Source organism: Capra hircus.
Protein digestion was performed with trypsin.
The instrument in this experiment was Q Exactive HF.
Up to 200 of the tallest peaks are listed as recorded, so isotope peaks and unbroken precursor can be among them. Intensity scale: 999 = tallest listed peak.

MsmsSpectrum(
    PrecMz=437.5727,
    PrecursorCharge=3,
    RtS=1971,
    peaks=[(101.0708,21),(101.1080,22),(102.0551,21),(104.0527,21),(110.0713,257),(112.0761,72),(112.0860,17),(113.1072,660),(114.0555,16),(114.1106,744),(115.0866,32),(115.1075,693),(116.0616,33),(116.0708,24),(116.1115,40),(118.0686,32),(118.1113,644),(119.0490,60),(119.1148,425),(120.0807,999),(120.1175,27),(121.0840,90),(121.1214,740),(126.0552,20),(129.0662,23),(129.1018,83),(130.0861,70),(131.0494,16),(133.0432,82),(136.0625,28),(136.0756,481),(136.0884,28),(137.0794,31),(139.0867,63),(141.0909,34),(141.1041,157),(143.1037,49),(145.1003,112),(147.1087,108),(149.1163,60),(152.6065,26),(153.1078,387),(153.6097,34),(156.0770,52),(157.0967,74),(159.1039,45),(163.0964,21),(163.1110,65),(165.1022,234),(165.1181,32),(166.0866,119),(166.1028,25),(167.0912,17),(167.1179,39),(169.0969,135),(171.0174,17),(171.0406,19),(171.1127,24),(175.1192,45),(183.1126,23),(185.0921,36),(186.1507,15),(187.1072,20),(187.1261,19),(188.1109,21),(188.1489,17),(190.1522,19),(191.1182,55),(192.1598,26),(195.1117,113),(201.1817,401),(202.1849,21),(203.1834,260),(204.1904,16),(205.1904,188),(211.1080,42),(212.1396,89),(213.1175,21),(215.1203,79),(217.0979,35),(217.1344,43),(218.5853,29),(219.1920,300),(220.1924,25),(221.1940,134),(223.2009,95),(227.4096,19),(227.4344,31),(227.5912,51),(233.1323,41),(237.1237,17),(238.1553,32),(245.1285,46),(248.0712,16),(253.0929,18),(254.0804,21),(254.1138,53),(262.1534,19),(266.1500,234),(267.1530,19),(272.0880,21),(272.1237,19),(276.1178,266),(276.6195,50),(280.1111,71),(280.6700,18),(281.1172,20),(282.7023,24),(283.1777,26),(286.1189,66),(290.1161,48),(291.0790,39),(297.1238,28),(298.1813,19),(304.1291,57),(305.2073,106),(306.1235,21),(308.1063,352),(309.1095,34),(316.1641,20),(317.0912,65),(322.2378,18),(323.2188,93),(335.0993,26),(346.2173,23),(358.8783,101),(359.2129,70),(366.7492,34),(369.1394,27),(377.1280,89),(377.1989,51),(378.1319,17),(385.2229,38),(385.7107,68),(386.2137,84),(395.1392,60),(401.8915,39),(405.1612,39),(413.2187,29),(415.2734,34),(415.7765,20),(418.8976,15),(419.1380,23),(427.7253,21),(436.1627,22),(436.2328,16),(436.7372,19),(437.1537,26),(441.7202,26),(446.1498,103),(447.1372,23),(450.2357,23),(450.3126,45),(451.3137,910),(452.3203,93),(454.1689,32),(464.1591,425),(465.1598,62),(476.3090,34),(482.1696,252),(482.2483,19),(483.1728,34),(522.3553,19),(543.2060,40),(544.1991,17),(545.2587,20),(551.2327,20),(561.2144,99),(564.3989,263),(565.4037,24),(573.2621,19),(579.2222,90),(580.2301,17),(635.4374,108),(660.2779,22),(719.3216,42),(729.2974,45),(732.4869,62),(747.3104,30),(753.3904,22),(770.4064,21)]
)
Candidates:
- FC[Carbamidomethyl]SSPPALK[iTRAQ8plex] [99%]
Molecular formula: C52[13C]7H95N14[15N]O16S
Calculated monoisotopic mass: 1309.7007 Da
Error: -3.4 ppm
Intensity explained: 46%
Cleavages seen: 7 of 8
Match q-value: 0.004
Protein: Complement component C7 (C7, A0A452EW20)
Protein's organism: Capra hircus
Order not fixed by the main ion series: F1-C2
Ion assignments: [(451.3137, "y_1"), (564.3989, "y_2"), (282.7023, "y_2^2"), (635.4374, "y_3"), (732.4869, "y_4"), (366.7492, "y_4^2"), (415.2734, "y_5^2"), (308.1063, "b_2"), (395.1392, "b_3"), (482.1696, "b_4"), (579.2222, "b_5"), (747.3104, "b_7"), (377.1280, "b_3-H2O"), (464.1591, "b_4-H2O"), (561.2144, "b_5-H2O"), (729.2974, "b_7-H2O"), (280.1111, "a_2"), (254.1138, "internal-SSP-H2O"), (266.1500, "internal-PPA"), (272.1237, "internal-SSP"), (317.0912, "internal-C[Carbamidomethyl]SS-H2O"), (335.0993, "internal-C[Carbamidomethyl]SS"), (133.0432, "immonium C(cam)"), (113.1072, "reporter"), (114.1106, "reporter"), (115.1075, "reporter"), (116.1115, "reporter"), (118.1113, "reporter"), (119.1148, "reporter"), (120.1175, "reporter"), (121.1214, "reporter"), (267.1530, "internal-PPA isotope"), (281.1172, "a_2 isotope"), (309.1095, "b_2 isotope"), (378.1319, "b_3-H2O isotope"), (415.7765, "y_5^2 isotope"), (452.3203, "y_1 isotope"), (465.1598, "b_4-H2O isotope"), (483.1728, "b_4 isotope"), (565.4037, "y_2 isotope"), (580.2301, "b_5 isotope")]